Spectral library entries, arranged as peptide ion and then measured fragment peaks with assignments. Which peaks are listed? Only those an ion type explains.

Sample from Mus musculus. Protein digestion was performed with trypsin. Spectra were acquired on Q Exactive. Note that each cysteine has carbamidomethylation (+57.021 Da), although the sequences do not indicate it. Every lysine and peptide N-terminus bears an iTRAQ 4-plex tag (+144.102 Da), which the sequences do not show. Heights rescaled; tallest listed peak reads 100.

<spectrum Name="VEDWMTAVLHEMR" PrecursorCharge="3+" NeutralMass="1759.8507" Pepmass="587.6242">
<masses>104.053 110.071 145.109 158.092 159.092 173.092 175.119 244.177 251.150 267.107 286.634 306.159 343.177 373.221 380.191 435.202 488.247 535.263 555.234 572.261 646.331 668.317 674.326 685.344 784.414 805.368 855.450 888.404 906.412 956.497 959.445 977.448</masses>
<heights>18 16 12 5 20 5 27 10 7 11 29 30 8 9 7 20 100 20 8 45 13 5 49 50 28 22 31 31 10 30 11 10</heights>
<label>"imm(M)" "imm(H)" "cleaved tag" "y1-NH3" "imm(W)" "internal-TA" "y1" "b1" "internal-LH" "internal-HE" "y4^2" "y2" "y5^2" "b2" "internal-LHE" "y3" "b3" "y9-H2O^2" "y4-NH3" "y4" "a4" "y5-NH3" "b4" "y5" "y6" "b5" "y7" "b6-H2O" "b6" "y8" "b7-H2O" "b7"</label>
</spectrum>
Certainty: confident

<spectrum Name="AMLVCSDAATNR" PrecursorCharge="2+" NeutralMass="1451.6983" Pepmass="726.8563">
<masses>112.087 133.043 145.108 158.092 175.119 188.151 216.146 272.135 289.162 319.192 347.186 363.096 373.183 432.275 434.134 460.271 461.245 515.258 531.348 532.284 559.339 647.309 734.342 877.347 894.372 921.429 992.472 993.439 1106.526 1237.566</masses>
<heights>9 10 61 19 77 20 46 19 6 14 72 9 11 41 9 76 9 8 7 100 23 10 20 7 56 9 7 51 33 32</heights>
<label>"imm(R-NH3)" "imm(C(cam))" "cleaved tag" "y1-NH3" "y1" "a1" "b1" "y2-NH3" "y2" "a2" "b2" "internal-CSD" "y3-NH3" "a3" "internal-CSDA" "b3" "y4" "y5-NH3" "a4" "y5" "b4" "y6" "y7" "y8-NH3" "y8" "b7" "b8" "y9" "y10" "y11"</label>
</spectrum>
Certainty: confident

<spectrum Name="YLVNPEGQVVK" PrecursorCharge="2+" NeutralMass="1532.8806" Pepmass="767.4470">
<masses>136.076 145.108 158.092 186.087 227.102 280.178 284.124 285.155 291.215 308.172 390.283 412.182 421.257 489.352 492.331 511.252 520.324 634.369 674.434 900.528 1014.567</masses>
<heights>9 69 9 9 13 21 11 8 100 80 55 25 50 23 20 18 34 38 27 54 16</heights>
<label>"imm(Y)" "cleaved tag" "internal-GQ-CO" "internal-GQ" "internal-PE" "a1" "internal-PEG" "internal-GQV" "y1" "b1" "y2" "internal-PEGQ" "b2" "y3" "a3" "internal-PEGQV" "b3" "b4" "y5" "y7" "y8"</label>
</spectrum>
Certainty: confident

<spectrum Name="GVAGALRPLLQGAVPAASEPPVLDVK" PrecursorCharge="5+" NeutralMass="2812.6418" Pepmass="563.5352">
<masses>102.055 145.108 169.097 169.134 197.129 240.134 291.215 294.181 301.199 372.237 390.283 456.209 456.288 487.300 490.313 500.297 505.311 522.292 546.855 553.261 610.884 618.395 639.394 674.913 724.448 814.519 911.570</masses>
<heights>9 15 22 8 8 17 67 9 10 10 52 19 18 9 27 7 31 11 32 16 28 25 100 84 22 11 27</heights>
<label>"imm(E)" "cleaved tag" "internal-PA" "internal-VP-CO" "internal-VP" "internal-PAA" "y1" "internal-PPV" "b2" "b3" "y2" "internal-PAASE" "y7^2" "y3-H2O" "b9^2" "b5" "y3" "internal-PPVLD" "b10^2" "internal-PAASEP" "b11^2" "y4" "b12^2" "b13^2" "b14^2" "y6" "y7"</label>
</spectrum>
Certainty: confident

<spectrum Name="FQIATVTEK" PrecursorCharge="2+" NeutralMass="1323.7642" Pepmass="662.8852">
<masses>120.081 145.108 201.124 214.155 242.150 264.183 291.215 292.178 392.241 402.247 420.237 420.261 503.295 505.326 521.306 533.321 604.359 620.375 687.396 703.412 705.406 721.422 774.449 786.466 792.460 905.544 1016.578 1033.604</masses>
<heights>4 51 4 4 3 11 100 30 8 11 50 14 4 9 59 25 16 20 14 4 6 28 6 3 39 16 6 8</heights>
<label>"imm(F)" "cleaved tag" "internal-TV" "internal-QI-CO" "internal-QI" "a1" "y1" "b1" "a2" "y2-H2O" "b2" "y2" "y3-H2O" "a3" "y3" "b3" "b4" "y4" "b5-H2O" "y5-H2O" "b5" "y5" "y6-H2O" "b6-H2O" "y6" "y7" "y8-NH3" "y8"</label>
</spectrum>
Certainty: confident